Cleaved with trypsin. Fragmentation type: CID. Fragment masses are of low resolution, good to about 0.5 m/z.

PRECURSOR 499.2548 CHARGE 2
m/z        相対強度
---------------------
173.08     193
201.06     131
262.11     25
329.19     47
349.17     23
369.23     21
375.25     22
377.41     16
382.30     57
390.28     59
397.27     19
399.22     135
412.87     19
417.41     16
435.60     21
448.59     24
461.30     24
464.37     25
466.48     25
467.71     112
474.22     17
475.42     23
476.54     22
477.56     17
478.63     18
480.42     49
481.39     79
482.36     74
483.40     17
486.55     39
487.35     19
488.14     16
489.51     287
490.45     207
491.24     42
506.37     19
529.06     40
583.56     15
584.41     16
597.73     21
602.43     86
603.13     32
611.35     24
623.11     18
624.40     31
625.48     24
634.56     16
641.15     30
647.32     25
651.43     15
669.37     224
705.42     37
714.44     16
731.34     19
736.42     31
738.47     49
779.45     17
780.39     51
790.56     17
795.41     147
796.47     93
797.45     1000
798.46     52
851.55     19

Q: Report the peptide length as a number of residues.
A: 8 residues.

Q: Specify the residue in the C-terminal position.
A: K = lysine.

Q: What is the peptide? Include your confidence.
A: TVQYMLDK 99%

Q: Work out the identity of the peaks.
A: a_2 = 173.08, b_2 = 201.06, y_2 = 262.11, b_3 = 329.19, y_3 = 375.25, y_6++ = 399.22, y_5 = 669.37, b_6 = 736.42, y_6-NH3 = 780.39, y_6 = 797.45, y_6 isotope = 798.46

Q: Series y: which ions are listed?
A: y2, y3, y5 and y6.

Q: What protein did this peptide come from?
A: Cystathionine beta-lyase family protein involved in aluminum resistance (SAMN02745229_01078, A0A1M5WMY5, Butyrivibrio fibrisolvens), residues 417 to 424.

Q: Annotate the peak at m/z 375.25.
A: You are looking at y_3 at m/z 375.25, which corresponds to the last 3 residues (LDK), charge 1+.

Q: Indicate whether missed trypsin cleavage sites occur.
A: It has none.